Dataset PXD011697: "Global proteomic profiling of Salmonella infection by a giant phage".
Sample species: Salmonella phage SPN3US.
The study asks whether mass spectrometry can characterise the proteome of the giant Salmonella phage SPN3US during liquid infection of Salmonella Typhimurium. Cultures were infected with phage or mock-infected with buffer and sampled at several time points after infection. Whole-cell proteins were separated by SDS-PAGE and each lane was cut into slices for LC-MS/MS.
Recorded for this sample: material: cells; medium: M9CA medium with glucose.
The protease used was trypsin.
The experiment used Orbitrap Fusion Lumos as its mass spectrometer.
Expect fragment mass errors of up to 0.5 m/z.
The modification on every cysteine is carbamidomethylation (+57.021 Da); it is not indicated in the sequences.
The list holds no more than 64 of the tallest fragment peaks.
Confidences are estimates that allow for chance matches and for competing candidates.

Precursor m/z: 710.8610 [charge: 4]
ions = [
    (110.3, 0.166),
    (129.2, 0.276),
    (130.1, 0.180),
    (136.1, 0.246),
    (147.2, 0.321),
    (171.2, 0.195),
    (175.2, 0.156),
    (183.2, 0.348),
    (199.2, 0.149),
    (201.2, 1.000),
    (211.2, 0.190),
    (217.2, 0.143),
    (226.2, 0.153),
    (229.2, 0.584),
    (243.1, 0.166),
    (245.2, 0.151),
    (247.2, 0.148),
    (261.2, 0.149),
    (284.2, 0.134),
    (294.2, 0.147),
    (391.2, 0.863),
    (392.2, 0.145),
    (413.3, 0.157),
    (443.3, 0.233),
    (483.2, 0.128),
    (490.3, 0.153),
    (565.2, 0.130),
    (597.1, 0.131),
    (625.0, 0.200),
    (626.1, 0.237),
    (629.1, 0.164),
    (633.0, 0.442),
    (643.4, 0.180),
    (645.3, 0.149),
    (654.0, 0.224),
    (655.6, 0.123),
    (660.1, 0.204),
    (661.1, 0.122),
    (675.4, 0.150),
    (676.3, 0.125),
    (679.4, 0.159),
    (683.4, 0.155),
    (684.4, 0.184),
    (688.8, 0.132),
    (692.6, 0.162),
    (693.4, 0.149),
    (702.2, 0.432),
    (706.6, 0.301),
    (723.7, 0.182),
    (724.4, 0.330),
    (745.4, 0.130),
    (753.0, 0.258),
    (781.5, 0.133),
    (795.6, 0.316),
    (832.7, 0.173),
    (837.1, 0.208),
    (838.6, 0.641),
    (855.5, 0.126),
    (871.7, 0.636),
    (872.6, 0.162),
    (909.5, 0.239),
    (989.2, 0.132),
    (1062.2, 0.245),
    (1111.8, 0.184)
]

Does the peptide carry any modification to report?
No modifications to list.

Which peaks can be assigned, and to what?
110.3,H immonium
129.2,y1-H2O
136.1,Y immonium
147.2,y1
201.2,a2
211.2,b2-H2O
229.2,b2
294.2,y2
391.2,y3
392.2,y3 13C
490.3,y4
565.2,y15^3
633.0,y11^2
655.6,y17^3
706.6,p-H2O^4
753.0,y19^3
795.6,y20^3
855.5,y7
871.7,y22^3

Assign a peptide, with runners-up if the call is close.
* EVVEQEYRDQGKDPAQLEHVVPFK	99%

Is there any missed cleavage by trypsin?
2 altogether: after R8 and K12.